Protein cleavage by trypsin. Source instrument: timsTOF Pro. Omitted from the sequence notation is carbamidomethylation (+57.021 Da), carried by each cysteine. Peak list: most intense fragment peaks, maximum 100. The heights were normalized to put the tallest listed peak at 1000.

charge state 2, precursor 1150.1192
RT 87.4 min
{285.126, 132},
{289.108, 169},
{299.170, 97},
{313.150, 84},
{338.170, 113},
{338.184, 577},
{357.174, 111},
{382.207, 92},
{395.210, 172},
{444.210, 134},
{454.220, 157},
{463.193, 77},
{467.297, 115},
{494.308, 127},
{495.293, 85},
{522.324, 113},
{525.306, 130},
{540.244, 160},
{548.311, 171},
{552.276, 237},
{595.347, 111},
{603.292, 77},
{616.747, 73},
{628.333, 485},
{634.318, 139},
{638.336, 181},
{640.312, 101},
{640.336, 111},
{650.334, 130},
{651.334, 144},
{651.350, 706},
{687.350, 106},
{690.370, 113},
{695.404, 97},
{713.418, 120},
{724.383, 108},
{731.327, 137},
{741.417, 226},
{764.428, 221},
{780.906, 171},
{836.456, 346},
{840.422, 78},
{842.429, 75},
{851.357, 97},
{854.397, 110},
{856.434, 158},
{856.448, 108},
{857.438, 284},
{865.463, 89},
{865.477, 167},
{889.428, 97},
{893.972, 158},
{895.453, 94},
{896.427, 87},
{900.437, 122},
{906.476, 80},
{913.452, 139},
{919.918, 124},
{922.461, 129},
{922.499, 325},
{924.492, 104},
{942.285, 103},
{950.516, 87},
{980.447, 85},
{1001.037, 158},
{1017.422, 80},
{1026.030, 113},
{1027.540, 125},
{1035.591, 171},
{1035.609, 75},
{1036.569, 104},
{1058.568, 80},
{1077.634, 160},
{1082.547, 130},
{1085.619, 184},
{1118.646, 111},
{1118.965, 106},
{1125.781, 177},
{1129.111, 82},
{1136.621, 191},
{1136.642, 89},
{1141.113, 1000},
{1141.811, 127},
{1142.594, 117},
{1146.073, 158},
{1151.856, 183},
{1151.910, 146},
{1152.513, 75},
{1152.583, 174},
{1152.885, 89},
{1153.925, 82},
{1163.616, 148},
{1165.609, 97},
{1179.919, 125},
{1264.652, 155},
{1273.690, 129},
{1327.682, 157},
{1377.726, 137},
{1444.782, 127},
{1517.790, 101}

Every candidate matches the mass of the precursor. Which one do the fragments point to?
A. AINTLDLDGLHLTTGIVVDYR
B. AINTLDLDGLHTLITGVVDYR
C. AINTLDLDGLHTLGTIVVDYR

C. Matched ions (b and y): 18 for A, 19 for B and 21 for C.

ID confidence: secure
Interpreted peaks: b3 = 299.170 | y2 = 338.184 | b4-H2O = 382.207 | int NTLD = 444.210 | b5-H2O = 495.293 | y4 = 552.276 | b6 = 628.333 | y5-NH3 = 634.318 | y5 = 651.350 | a7 = 713.418 | b7-NH3 = 724.383 | b7 = 741.417 | y6 = 764.428 | y15 2+ = 836.456 | b8 = 856.434 | y7 = 865.477 | y16 2+ = 893.972 | b9-H2O = 895.453 | b9-NH3 = 896.427 | b9 = 913.452 | y8 = 922.499 | y17 2+ = 950.516 | y18 2+ = 1001.037 | y9 = 1035.591 | y10 = 1136.621 | precursor-H2O 2+ = 1141.113 | b11 = 1163.616 | b12 = 1264.652 | y11 = 1273.690 | b13 = 1377.726 | b15-H2O = 1517.790